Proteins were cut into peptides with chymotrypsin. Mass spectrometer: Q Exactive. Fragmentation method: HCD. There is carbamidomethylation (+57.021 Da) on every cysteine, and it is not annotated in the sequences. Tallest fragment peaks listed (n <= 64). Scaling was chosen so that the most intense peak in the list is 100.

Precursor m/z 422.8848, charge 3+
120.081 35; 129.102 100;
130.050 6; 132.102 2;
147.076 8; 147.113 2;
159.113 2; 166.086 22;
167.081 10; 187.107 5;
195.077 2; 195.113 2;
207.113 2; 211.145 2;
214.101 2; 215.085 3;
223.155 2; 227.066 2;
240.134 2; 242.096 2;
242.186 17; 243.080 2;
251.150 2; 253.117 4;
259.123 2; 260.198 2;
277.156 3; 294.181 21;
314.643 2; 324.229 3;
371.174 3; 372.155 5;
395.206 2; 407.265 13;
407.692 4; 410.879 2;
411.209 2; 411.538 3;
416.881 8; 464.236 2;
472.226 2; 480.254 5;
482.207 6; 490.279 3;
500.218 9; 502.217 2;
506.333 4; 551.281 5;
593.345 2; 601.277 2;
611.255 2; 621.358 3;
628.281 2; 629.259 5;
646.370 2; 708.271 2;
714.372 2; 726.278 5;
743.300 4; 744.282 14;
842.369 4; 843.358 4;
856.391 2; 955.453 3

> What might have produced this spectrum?
QMKEEDVLKF (confidence 0.99)

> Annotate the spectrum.
120.081 [immonium F] | 166.086 [y1+] | 242.096 [b2-H2O+] | 242.186 [internal LK] | 243.080 [b2-NH3+] | 259.123 [b4++] | 277.156 [y2-NH3+] | 294.181 [y2+] | 314.643 [b5-H2O++] | 371.174 [b3-NH3+] | 372.155 [b6-H2O++] | 407.265 [y3+] | 416.881 [parent-H2O+++] | 500.218 [b4-NH3+] | 502.217 [internal KEED] | 506.333 [y4+] | 551.281 [b9++] | 621.358 [y5+] | 628.281 [b5-H2O+] | 629.259 [b5-NH3+] | 743.300 [b6-H2O+] | 744.282 [b6-NH3+] | 842.369 [b7-H2O+] | 843.358 [b7-NH3+] | 955.453 [b8-H2O+]

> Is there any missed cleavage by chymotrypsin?
1 altogether: after L8.

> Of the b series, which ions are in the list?
b4 and b9.

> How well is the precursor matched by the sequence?
The theoretical m/z is 422.8848, which gives an error of 0.0 ppm.